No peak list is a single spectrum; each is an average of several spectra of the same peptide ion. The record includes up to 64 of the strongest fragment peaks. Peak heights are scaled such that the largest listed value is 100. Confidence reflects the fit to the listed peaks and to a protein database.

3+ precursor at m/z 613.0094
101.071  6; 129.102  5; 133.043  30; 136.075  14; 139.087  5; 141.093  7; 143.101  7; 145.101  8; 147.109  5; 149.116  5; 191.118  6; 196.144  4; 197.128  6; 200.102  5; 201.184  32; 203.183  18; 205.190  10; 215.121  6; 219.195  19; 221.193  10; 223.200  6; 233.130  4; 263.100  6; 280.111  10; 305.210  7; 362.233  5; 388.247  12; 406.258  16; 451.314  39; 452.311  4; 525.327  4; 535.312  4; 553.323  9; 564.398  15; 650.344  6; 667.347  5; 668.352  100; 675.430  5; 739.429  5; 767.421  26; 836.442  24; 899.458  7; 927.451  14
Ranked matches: {"(+304.21)-TFDVC(+57.02)FAQLK(+304.21)": "confident, 99%"}
Elemental formula: C70[13C]14H133N19[15N]2O22S | Cleavages seen: 7 of 9 | Source protein: Triosephosphate isomerase, chloroplastic (TIM, Q9SKP6) | Location: 199-208 | Taxon: Arabidopsis thaliana | Order not shown by the fragments: F6-Q8
Explained peaks: 451.31 [y1], 564.40 [y2], 406.26 [b1], 553.32 [b2], 668.35 [b3], 767.42 [b4], 927.45 [b5], 675.43 [y3-NH3], 535.31 [b2-H2O], 650.34 [b3-H2O], 525.33 [a2], 739.43 [a4], 899.46 [a5], 200.10 [int(AQ)], 263.10 [int(FD)], 101.07 [Q immonium], 133.04 [C(cam) immonium], 305.21 [tag ion], 452.31 [y1 M+1]

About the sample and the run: In terms of species, the sample is from Arabidopsis thaliana. Fragmentation: HCD.